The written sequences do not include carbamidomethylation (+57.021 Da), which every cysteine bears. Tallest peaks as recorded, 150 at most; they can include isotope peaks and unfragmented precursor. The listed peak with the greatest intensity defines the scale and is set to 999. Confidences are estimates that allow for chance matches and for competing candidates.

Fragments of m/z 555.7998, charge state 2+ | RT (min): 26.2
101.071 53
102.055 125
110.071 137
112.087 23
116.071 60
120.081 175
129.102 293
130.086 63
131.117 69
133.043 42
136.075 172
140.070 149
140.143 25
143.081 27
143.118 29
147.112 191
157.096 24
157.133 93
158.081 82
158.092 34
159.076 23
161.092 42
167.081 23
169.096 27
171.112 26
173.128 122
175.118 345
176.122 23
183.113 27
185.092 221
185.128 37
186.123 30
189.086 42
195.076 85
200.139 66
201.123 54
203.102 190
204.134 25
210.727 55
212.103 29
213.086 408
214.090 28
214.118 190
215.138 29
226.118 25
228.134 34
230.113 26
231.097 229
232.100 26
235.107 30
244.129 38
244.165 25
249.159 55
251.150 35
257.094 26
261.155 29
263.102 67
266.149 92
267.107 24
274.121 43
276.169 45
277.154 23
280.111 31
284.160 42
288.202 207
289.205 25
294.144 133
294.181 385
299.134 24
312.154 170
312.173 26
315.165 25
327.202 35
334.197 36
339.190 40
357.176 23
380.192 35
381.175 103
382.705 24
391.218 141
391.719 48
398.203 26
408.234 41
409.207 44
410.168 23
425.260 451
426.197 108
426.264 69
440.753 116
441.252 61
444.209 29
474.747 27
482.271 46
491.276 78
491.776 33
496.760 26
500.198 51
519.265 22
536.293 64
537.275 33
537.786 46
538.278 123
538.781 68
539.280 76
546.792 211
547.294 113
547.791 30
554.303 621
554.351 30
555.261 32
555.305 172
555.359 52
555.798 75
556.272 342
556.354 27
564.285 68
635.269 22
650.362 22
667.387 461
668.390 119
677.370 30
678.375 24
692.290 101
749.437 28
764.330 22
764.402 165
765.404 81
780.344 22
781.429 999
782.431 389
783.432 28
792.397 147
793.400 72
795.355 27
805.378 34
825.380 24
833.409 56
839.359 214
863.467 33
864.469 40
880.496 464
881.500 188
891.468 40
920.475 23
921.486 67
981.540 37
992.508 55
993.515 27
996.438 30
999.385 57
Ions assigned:
y_6 781.429
y_7 880.496
y_5 667.387
y_3 425.260
b_2-H2O 213.086
y_6 isotope 782.431
y_1 175.118
b_2 231.097
parent-H2O++ 546.792
y_2 288.202
a_2 203.102
VN internal 214.118
y_7 isotope 881.500
b_3-H2O 312.154
y_6-NH3 764.402
y_6++ 391.218
imm. H 110.071
a_1 102.055
TV-CO internal 173.128
y_5 isotope 668.390
y_7++ 440.753
parent-H2O++ isotope 547.294
b_4-H2O 426.197
y_6-NH3 isotope 765.404
y_8++ 491.276
parent++ 555.798
y_3 isotope 426.264
NL-CO internal 200.139
y_4-H2O 536.293
y_7++ isotope 441.252
TV internal 201.123
y_6++ isotope 391.719
y_8-H2O++ 482.271
y_3-NH3 408.234
y_8 981.540
y_5++ 334.197
HI internal 251.150
LEH internal 380.192
VNL internal 327.202
NL internal 228.134
b_7-H2O 805.378
y_1-NH3 158.092
y_8++ isotope 491.776
y_7-NH3 863.467
y_4-NH3 537.275
parent-H2O++ 2nd isotope 547.791
VN-CO internal 186.123
b_4 444.209
b_2-H2O isotope 214.090
y_6 2nd isotope 783.432
TV-H2O internal 183.113
b_2 isotope 232.100
y_2 isotope 289.205
TVN internal 315.165
EH internal 267.107
y_6-NH3++ 382.705
NLE internal 357.176
y_1 isotope 176.122
imm. R-NH3 112.087
y_5-NH3 650.362
First choice: ETVNLEHIR [near certain, 99%]
PTMs: none; Bonds covered: 7 of 8; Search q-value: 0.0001; Source protein: Uncharacterized protein LOC116295164 (LOC116295164, A0A6P8I1K6); Order taken from the database: L5-E6

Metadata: Sample species: Actinia fragacea. Sample details: material: nematocysts; extract: SDT buffer protein extract, trypsin digest. Protein cleavage by trypsin. Measurements were performed with Q Exactive HF as the instrument.